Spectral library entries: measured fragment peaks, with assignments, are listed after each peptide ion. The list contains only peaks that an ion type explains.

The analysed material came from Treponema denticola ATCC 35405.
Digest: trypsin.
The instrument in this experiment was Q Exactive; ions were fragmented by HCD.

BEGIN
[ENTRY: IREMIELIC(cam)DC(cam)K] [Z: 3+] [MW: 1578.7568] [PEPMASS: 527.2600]
129.102:71 = y1-H2O+
130.087:27 = y1-NH3+
133.043:20 = immonium C(cam)
147.113:41 = y1+
215.139:14 = int(IE-CO)
243.134:10 = int(IE)
253.167:17 = b2-NH3+
270.193:11 = b2+
276.065:27 = int(C(cam)D)
289.133:13 = y2-H2O+
290.116:10 = y2-NH3+
307.144:92 = y2+
371.240:10 = a3+
382.209:12 = b3-NH3+
399.235:32 = b3+
422.171:24 = y3+
436.096:17 = int(C(cam)DC(cam))
502.282:27 = a4+
530.277:57 = b4+
582.202:74 = y4+
615.366:33 = a5+
643.361:32 = b5+
695.286:29 = y5+
744.408:37 = a6+
772.403:100 = b6+
857.493:21 = a7+
885.488:19 = b7+
END
Estimated probability: 99%

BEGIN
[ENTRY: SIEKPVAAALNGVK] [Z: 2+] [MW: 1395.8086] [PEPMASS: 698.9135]
129.102:88 = y1-H2O+
130.086:10 = y1-NH3+
143.082:13 = int(AA)
147.113:14 = y1+
169.134:9 = int(PV-CO)
173.129:100 = a2+
197.129:7 = int(PV)
201.124:41 = b2+
240.134:61 = int(EK-H2O)
258.145:8 = int(EK)
268.166:9 = int(PVA)
339.204:10 = int(PVAA)
372.225:7 = y8++
410.241:11 = int(PVAAA)
417.247:9 = y4+
523.326:5 = int(PVAAAL)
530.331:7 = y5+
601.371:5 = y6+
672.404:7 = y7+
743.442:12 = y8+
842.511:5 = y9+
922.539:6 = y10-NH3+
939.564:40 = y10+
END
Estimated probability: 99%

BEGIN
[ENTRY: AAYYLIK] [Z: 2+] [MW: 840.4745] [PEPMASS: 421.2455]
129.102:44 = y1-H2O+
130.086:29 = y1-NH3+
136.076:100 = immonium Y
143.082:16 = b2+
147.113:45 = y1+
260.197:30 = y2+
373.282:14 = y3+
398.171:16 = int(AYY)
440.219:15 = int(YYL)
536.348:13 = y4+
699.406:10 = y5+
END
Estimated probability: 99%